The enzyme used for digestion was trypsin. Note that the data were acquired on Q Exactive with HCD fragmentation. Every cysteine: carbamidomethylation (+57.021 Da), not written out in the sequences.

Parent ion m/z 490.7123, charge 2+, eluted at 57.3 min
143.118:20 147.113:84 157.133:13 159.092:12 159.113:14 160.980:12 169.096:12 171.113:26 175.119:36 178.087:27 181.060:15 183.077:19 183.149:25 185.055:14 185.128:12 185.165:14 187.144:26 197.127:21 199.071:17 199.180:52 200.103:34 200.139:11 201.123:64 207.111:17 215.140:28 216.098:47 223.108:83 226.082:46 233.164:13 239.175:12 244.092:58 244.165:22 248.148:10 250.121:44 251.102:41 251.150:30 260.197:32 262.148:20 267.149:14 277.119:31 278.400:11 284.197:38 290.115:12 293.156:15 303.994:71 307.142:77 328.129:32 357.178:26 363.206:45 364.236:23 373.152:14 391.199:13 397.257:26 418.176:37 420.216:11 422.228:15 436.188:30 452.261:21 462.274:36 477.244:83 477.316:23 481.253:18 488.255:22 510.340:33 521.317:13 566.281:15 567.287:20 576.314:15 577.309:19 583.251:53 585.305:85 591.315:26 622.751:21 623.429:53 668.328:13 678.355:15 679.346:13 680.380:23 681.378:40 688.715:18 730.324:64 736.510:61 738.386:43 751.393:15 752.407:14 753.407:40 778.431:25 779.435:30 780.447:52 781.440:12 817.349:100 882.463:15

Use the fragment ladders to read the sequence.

Precursor record: m/z 490.7123 | charge 2+ | neutral mass 979.410 Da.

y series from the C-terminal end, starting value H2O + H+ (19.018):
y1 147.113: +128.095 = K
y2 307.142: +160.029 = C(+57.02)
y3 436.188: +129.046 = E
y4 583.251: +147.063 = F
y5 730.324: +147.073 = F
y6 817.349: +87.025 = S
What is left from the last y ion to MH+: 163.07 = Y

Record: peptide YSFFECK, matched; mass 979.411 Da, calculated.

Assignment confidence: 0.99
Peak identities: y1 (147.11), y2 (307.14), y3 (436.19), y4 (583.25), y5 (730.32), y6 (817.35), b2 (251.10), y2-NH3 (290.12), y3-H2O (418.18), a2 (223.11)
Looks chimeric with: NELLLHLK, charge 2, m/z 490.30; its peaks: b2 (244.09), y2 (260.20), b3 (357.18), y3 (397.26), y4 (510.34), y6 (736.51)